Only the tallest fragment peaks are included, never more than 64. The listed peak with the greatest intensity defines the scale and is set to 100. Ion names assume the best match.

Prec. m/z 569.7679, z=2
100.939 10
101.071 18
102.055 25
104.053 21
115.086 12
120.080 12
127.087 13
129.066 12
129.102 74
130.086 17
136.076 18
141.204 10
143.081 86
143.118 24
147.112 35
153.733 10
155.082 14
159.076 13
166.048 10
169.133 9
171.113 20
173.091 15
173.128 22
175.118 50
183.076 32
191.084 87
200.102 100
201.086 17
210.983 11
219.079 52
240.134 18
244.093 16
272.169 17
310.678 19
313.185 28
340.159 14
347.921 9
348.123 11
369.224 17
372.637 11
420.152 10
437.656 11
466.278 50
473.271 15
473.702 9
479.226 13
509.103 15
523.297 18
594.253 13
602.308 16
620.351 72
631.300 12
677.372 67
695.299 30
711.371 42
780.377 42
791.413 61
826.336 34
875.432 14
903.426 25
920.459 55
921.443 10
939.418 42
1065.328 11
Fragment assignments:
175.118  y1 +R
272.169  y2 +P
369.224  y3 +P
466.278  y4 +P
523.297  y5 +G
620.351  y6 +P
310.678  y6++
677.372  y7 +G
791.413  y8 +N
920.459  y9 +E
219.079  b2 +SM
348.123  b3 +E
903.426  y9-NH3
191.084  a2
102.055  imm. E
104.053  imm. M
Top hit: SMENGPGPPPR
Certainty: near certain
Chemical formula: C47H75N15O16S
Share of listed intensity explained: 38%
Bond coverage: 9 of 10
Neutral mass: 1137.521 Da
Order taken from the database: S1-M2

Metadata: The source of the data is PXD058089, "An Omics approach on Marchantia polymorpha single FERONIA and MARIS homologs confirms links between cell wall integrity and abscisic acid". The origin of the sample is Marchantia polymorpha. The sample: run type: fraction series; material: thallus with rhizoids; pooled conditions: Tak-1, Tak-2, Mpfer-1, Mpmri-1; extract: strong cation exchange fractionation; fraction: SCX fraction 5. Proteolysis: trypsin. Measured on Q Exactive Plus (HCD).